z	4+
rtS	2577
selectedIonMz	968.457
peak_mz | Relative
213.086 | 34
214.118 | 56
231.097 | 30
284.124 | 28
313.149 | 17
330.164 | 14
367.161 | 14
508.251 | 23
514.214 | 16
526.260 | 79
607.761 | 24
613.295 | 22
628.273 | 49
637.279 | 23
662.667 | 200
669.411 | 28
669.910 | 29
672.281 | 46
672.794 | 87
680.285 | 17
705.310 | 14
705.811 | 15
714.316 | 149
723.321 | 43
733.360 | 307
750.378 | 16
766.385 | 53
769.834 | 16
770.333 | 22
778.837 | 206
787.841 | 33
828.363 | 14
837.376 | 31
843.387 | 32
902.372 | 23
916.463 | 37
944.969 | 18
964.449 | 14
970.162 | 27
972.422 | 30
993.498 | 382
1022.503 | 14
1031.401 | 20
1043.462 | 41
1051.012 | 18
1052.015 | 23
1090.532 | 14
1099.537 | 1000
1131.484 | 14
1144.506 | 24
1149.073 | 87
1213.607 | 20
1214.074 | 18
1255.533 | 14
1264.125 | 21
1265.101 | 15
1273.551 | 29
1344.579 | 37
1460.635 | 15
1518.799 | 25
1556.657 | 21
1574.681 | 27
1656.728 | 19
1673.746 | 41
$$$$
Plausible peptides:
#1 VNPSQSTEEATEATEVPDPGPSEPETATLRPGPLTEH (secure)
PTMs: none
Molecular formula: C163H256N44O65
Calculated monoisotopic mass: 3869.8079 Da
From protein: C-Jun-amino-terminal kinase-interacting protein 3 (MAPK8IP3, Q9UPT6)
Location: 886-922
Organism: Homo sapiens
Neutral mass: 3869.799 Da
Stretches of unproven order: V1-N2, P3-Q5, T7-E8, T14-E15, P21-E23, P24-R30, P31-H37
Fragment matches:
213.086 PD internal
214.118 b(2)
231.097 TE internal
313.149 PSQ internal
330.164 TEV internal
367.161 PDPG internal
508.251 b(5)-H2O
526.260 b(5)
613.295 b(6)
662.667 y(19)^3
733.360 y(21)^3
750.378 y(7)
766.385 y(22)^3
843.387 b(8)
916.463 y(17)^2
944.969 y(18)^2
972.422 b(9)
993.498 y(19)^2
1043.462 b(10)
1051.012 y(20)^2
1090.532 y(21)-H2O^2
1099.537 y(21)^2
1144.506 b(11)
1149.073 y(22)^2
1255.533 b(12)-H2O
1264.125 y(24)^2
1273.551 b(12)
1344.579 b(13)
1518.799 y(14)
1556.657 b(15)-H2O
1574.681 b(15)
1656.728 b(16)-NH3
1673.746 b(16)

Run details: The origin of the sample is Homo sapiens. Which fragmentation method? HCD.